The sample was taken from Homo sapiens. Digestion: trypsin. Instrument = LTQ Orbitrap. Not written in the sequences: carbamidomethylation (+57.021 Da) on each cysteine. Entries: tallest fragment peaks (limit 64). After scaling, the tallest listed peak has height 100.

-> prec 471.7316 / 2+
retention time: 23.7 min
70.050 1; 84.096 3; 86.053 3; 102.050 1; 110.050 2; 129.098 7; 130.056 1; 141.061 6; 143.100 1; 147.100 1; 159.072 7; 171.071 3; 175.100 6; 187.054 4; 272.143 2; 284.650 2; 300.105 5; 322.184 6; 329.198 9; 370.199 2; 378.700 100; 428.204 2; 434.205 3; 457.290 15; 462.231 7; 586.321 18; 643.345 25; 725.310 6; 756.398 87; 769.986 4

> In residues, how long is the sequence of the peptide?
Residues: 9.

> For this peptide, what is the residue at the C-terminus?
Residue: arginine (R).

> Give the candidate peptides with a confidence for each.
GEP[Oxidation]GEKGPR [0.90]

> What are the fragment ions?
- 322.184: y6^2
- 329.198: y3
- 378.700: y7^2
- 457.290: y4
- 586.321: y5
- 643.345: y6
- 756.398: y7

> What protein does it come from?
Collagen alpha-2(I) chain (COL1A2, P08123), residues 1009 to 1017.